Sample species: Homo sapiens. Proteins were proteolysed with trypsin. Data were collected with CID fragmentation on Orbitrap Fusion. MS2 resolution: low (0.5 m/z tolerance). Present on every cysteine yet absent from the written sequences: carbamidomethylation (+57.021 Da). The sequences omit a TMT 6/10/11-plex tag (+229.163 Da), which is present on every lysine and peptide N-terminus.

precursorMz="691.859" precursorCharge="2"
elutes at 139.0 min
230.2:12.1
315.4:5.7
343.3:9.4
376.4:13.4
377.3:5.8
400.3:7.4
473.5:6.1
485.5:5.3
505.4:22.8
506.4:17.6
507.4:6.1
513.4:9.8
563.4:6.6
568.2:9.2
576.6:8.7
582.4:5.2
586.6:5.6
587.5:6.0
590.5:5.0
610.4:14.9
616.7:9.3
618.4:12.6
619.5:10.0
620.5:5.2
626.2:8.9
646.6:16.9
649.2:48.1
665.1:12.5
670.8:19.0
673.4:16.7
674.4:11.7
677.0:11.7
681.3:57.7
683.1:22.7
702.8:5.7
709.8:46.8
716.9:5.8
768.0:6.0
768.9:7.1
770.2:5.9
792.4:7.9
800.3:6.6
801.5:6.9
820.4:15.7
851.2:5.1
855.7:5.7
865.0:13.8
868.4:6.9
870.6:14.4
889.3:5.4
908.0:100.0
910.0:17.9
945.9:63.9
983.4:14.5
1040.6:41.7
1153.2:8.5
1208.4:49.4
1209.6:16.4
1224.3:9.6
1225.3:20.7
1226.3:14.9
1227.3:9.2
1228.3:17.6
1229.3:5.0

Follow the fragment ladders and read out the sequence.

Since the precursor at m/z 691.859 has charge 2+, its neutral mass is 1381.703 Da.

With water plus a proton (19.018) as the starting point, the y ladder from the C-terminus reads:
y? 563.4: +544.4 = an unassigned stretch
y? 870.6: +307.2 = possibly C(+57.02) + F, or C(+57.02) + M(+15.99) (order not shown)
y? 983.4: +112.8 = L/I
y? 1040.6: +57.2 = G
Subtracting the last y ion from MH+: 342.1 = L/I with the terminal +229.16

From a start of one proton (1.007), the b ions read from the N-terminal end:
b1 343.3: +342.3 = L/I with the terminal +229.16
b2 400.3: +57.0 = G
b3 513.4: +113.1 = L/I
b4 673.4: +160.0 = C(+57.02)
b5 820.4: +147.0 = F
b? 1208.4: +388.0 = an unassigned stretch
What is left from the last b ion to MH+ less water: 156.3 = R

The steps fix LGLCF{388.0}R, where a mass stands for residues that they leave open. Mass does not tell L from I, so L stands for either.

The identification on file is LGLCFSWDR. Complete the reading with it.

SWD weighs 388.138, for the gap of 388.0.
The whole peptide comes to 1381.702 Da, against 1381.703 measured.

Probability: 0.99
Explained peaks: 563.4 = y4; 870.6 = y6; 983.4 = y7; 1040.6 = y8; 343.3 = b1; 400.3 = b2; 513.4 = b3; 673.4 = b4; 820.4 = b5; 1208.4 = b8; 315.4 = a1; 485.5 = a3; 792.4 = a5; 683.1 = precursor-18^2